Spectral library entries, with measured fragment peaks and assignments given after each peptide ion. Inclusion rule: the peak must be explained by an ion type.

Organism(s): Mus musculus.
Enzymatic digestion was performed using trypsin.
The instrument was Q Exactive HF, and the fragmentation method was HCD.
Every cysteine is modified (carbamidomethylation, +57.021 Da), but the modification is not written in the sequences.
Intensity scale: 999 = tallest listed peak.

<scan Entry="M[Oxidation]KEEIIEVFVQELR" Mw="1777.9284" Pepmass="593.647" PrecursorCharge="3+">
<moz>120.080 158.092 175.118 201.123 211.107 212.138 215.138 219.148 228.133 229.117 240.096 241.080 243.133 247.142 258.106 259.089 264.149 271.175 276.136 288.202 372.176 375.200 380.696 387.167 405.177 417.244 445.218 504.246 516.211 527.288 528.275 534.220 545.302 583.303 619.309 629.297 644.370 647.303 760.387 774.412 791.437 825.427 871.416 889.429 890.510 988.497 1001.529 1019.547</moz>
<RelativeIntensity>999 77 386 188 26 47 69 296 62 63 19 16 126 118 48 20 46 78 103 417 70 21 21 26 78 230 76 16 18 69 171 159 779 74 79 73 762 491 194 46 916 49 22 297 339 143 44 264</RelativeIntensity>
<ion>"Imm-F" "y1-NH3" "y1" "int. EV-CO" "int. EV-H2O" "b2-CH4SO" "int. EI-CO" "int. VF-CO" "int. VQ" "int. EV" "int. QE-H2O" "int. EE-H2O" "int. EI" "int. VF" "int. QE" "int. EE" "y4-H2O^2" "y2-NH3" "b2" "y2" "int. EEI" "int. FVQ" "b6^2" "b3-H2O" "b3" "y3" "b7^2" "int. FVQE" "b4-H2O" "y4-H2O" "y4-NH3" "b4" "y4" "b5-CH4SO" "a5" "b5-H2O" "y5" "b5" "b6" "y6-NH3" "y6" "b7-CH4SO" "b7-H2O" "b7" "y7" "b8" "y8-H2O" "y8"</ion>
</scan>
Conf.: 0.99